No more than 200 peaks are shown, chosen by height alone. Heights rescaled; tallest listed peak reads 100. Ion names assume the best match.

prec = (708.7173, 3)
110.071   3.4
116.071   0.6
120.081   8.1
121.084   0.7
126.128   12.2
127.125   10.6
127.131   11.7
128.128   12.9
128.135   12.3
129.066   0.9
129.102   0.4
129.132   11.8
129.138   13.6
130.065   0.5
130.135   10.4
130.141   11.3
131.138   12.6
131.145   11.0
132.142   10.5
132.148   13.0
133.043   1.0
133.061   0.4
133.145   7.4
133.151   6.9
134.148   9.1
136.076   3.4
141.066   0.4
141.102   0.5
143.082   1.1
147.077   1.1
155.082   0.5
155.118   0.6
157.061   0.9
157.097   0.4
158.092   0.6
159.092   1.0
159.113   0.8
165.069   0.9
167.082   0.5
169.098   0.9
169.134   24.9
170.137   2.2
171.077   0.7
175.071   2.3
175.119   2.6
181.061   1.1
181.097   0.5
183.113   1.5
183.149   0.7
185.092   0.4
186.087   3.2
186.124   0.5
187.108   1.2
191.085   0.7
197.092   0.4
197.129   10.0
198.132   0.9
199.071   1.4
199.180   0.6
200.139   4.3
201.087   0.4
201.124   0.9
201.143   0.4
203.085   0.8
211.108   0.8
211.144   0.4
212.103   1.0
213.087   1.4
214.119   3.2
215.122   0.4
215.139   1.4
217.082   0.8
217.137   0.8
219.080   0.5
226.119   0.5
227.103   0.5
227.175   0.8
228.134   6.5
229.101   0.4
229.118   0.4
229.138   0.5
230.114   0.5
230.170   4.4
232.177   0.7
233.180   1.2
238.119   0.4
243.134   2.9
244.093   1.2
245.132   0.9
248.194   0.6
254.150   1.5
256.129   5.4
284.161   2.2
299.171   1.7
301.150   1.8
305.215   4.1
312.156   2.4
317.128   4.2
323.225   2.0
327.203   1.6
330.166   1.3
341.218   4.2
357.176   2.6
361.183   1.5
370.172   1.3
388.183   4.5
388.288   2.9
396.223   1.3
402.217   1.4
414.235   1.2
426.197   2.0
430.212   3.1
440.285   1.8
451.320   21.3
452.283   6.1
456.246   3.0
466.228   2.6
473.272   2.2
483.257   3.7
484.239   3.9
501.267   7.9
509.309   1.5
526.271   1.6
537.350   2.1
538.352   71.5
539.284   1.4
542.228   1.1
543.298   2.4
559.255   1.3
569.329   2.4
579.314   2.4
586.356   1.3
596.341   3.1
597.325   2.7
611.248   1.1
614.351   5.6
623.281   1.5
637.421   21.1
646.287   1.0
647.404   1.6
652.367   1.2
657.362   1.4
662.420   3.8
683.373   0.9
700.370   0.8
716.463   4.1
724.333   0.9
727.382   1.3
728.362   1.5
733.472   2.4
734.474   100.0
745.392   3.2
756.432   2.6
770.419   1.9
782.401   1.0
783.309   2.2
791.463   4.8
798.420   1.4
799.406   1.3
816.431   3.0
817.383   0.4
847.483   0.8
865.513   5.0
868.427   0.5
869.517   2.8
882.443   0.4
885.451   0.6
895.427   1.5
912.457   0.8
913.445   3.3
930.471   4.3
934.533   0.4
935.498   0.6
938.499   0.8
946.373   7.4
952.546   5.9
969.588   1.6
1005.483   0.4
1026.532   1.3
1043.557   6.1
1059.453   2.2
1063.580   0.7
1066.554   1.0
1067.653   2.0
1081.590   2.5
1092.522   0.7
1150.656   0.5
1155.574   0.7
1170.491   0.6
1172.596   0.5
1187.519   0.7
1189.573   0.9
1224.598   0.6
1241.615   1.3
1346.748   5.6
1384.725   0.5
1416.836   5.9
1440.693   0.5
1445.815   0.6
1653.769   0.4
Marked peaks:
- 451.320: y1
- 538.352: y2
- 637.421: y3
- 734.474: y4
- 865.513: y5
- 952.546: y6
- 1081.590: y7
- 175.071: b2
- 388.183: b4
- 501.267: b5
- 614.351: b6
- 745.392: b7
- 816.431: b8
- 930.471: b9
- 1043.557: b10
- 1172.596: b11
- 716.463: y4-H2O
- 934.533: y6-H2O
- 1063.580: y7-H2O
- 157.061: b2-H2O
- 256.129: b3-H2O
- 370.172: b4-H2O
- 483.257: b5-H2O
- 484.239: b5-NH3
- 596.341: b6-H2O
- 597.325: b6-NH3
- 727.382: b7-H2O
- 728.362: b7-NH3
- 798.420: b8-H2O
- 799.406: b8-NH3
- 912.457: b9-H2O
- 913.445: b9-NH3
- 1026.532: b10-NH3
- 1155.574: b11-NH3
- 1241.615: b12-H2O
- 147.077: a2
- 473.272: a5
- 586.356: a6
- 158.092: int. AN-CO
- 159.113: int. SV-CO
- 169.098: int. SV-H2O
- 169.134: int. PV-CO
- 186.087: int. AN
- 186.124: int. VN-CO
- 187.108: int. SV
- 191.085: int. SM-CO
- 197.129: int. PV
- 199.071: int. ES-H2O
- 199.180: int. LL-CO
- 200.139: int. NL-CO
- 203.085: int. MA
- 214.119: int. VN
- 215.139: int. LE-CO
- 217.082: int. ES
- 217.137: int. LM-CO
- 219.080: int. SM
- 227.175: int. LL
- 228.134: int. NL
- 229.101: int. MP
- 243.134: int. LE
- 245.132: int. LM
- 284.161: int. PVS
- 299.171: int. ANL
- 301.150: int. SVN
- 312.156: int. LES-H2O
- 317.128: int. MAN
- 327.203: int. VNL
- 330.166: int. LES
- 341.218: int. NLL
- 357.176: int. NLE
- 414.235: int. SVNL
- 430.212: int. LMAN
- 440.285: int. VNLL
- 305.215: tag ion
- 126.128: reporter
- 127.125: reporter
- 127.131: reporter
- 128.128: reporter
- 128.135: reporter
- 129.132: reporter
- 129.138: reporter
- 130.135: reporter
- 130.141: reporter
- 131.138: reporter
- 131.145: reporter
- 132.142: reporter
- 132.148: reporter
- 133.145: reporter
- 133.151: reporter
- 134.148: reporter
- 170.137: int. PV-CO M+1
- 198.132: int. PV M+1
- 201.143: int. NL-CO M+1
- 215.122: int. VN M+1
- 229.138: int. NL M+1
Match: SSVNLLMANLESMPVSK[TMTpro], 0.99
Modified residues: a TMTpro tag on K17 | Formula: C85[13C]7H159N21[15N]2O29S2 | Calculated monoisotopic mass: 2123.1291 Da | Share of listed intensity explained: 79% | Bonds covered: 14 of 16 | Protein: Calcium-dependent secretion activator 1 (Cadps, Q62717) | Organism: Rattus norvegicus | Precursor neutral mass: 2123.130 Da

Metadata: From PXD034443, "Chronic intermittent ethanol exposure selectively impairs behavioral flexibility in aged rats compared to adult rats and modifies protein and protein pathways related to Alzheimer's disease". Organism(s): Rattus norvegicus. The sample: material: hippocampus; time: young adult (8 weeks old at start); tmt mix: ethanol gavage and water gavage rats; fraction: 6. Digestion enzyme: trypsin. The instrument used was Q Exactive HF.